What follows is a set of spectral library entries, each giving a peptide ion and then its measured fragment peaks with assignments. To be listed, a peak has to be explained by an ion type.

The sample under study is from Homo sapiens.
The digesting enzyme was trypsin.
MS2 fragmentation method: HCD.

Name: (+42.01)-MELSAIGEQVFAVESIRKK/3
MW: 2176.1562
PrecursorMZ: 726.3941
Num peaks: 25
102.0553 42 imm(E)
104.0532 14 imm(M)
120.0808 39 imm(F)
129.1023 29 y1-H2O+
146.0632 38 a1+
147.1125 15 y1+
174.0584 66 b1+
187.0715 13 internal GE
272.1610 11 internal LSA
303.0994 87 b2+
315.1289 12 internal GEQ
416.1839 25 b3+
485.2043 30 b4-H2O+
556.2440 26 b5-H2O+
745.9188 76 y13++
746.4211 78 y13++ 13C
760.4658 12 y6+
802.4564 39 y14++
802.9623 65 y14++ 13C
837.9666 29 y15++
838.4686 39 y15++ 13C
881.4970 77 y16++
881.9967 100 y16++ 13C
930.5701 32 y8+
1077.6281 39 y9+
Confidence: near certain, 99%

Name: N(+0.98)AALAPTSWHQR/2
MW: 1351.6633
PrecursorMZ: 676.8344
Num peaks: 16
110.0721 10 imm(H)
159.0771 8 a2+
175.1198 7 y1+
185.1290 5 internal AL
187.0720 12 b2+
258.1094 37 b3+
303.1793 5 y2+
343.1993 8 a4+
371.1931 14 b4+
414.2366 12 a5+
442.2324 9 b5+
456.2292 15 y7++
491.7476 7 y8++
911.4520 100 y7+
982.4888 36 y8+
1095.5807 6 y9+
Confidence: very likely, 90%